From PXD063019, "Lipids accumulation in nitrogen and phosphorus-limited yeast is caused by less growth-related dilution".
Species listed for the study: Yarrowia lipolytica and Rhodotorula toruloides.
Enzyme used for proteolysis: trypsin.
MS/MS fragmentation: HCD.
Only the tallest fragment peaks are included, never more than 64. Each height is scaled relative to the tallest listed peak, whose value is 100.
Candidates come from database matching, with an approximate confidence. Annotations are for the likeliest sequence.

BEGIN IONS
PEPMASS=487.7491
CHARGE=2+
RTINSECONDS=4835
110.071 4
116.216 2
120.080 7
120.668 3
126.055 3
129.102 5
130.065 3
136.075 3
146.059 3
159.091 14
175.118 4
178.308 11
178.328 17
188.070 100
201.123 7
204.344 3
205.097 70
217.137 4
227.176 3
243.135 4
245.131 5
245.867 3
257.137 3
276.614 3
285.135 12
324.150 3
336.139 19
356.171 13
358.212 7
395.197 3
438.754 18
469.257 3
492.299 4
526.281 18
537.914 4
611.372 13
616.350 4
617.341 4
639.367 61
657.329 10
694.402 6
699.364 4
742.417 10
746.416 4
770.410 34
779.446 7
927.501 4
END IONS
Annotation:
ion	m/z
immonium H	110.071
immonium F	120.080
immonium W	159.091
y1	205.097
internal IM-CO	217.137
internal IM	245.131
a2	257.137
b2	285.135
y2	336.139
b3	356.171
b4	469.257
b5	526.281
a6	611.372
b6	639.367
b7	770.410
Proposed peptide: FHALGIMW (0.99)
PTMs: none; Molecular formula: C48H67N11O9S; Monoisotopic mass: 973.4844 Da; Precursor error: -0.8 ppm; Bonds covered: 6 of 7; Residues whose order the peaks leave open: F1-H2